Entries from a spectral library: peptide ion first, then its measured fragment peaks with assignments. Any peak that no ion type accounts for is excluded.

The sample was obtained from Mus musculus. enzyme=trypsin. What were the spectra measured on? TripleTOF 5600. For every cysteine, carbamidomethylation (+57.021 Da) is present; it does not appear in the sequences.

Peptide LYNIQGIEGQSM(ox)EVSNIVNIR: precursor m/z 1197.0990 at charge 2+
[136.076,37] [imm Y]
[175.122,24] [y1]
[249.159,37] [a2]
[277.153,65] [b2]
[278.112,42] [internal YN]
[288.206,28] [y2]
[299.172,24] [internal IQG]
[315.167,19] [internal SNI]
[373.184,23] [b3-H2O]
[385.224,24] [y3-NH3]
[391.197,100] [b3]
[402.239,35] [y3]
[476.283,28] [a4]
[501.314,67] [y4]
[504.278,65] [b4]
[614.392,37] [y5]
[615.319,26] [b5-NH3]
[672.328,37] [b6-NH3]
[728.446,25] [y6]
[785.410,50] [b7-NH3]
[802.431,19] [b7]
[815.466,60] [y7]
[914.550,42] [y8]
[1043.582,42] [y9]
[1213.654,37] [y11-CH4SO]
[1277.648,33] [y11]
[1341.716,35] [y12-CH4SO]
[1462.660,23] [b13-NH3]
[1462.752,49] [y13]
Estimated probability: 99%

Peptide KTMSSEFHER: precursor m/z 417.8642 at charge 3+
[104.050,29] [imm M]
[110.069,58] [imm H]
[120.080,19] [imm F]
[175.118,48] [y1]
[221.116,29] [y3^2]
[304.159,38] [y2]
[424.197,43] [y3-NH3]
[441.225,38] [y3]
[588.288,48] [y4]
[717.327,21] [y5]
[873.379,9] [y7-H2O]
[874.374,14] [y7-NH3]
[891.391,100] [y7]
[1004.425,9] [y8-H2O]
Estimated probability: 99%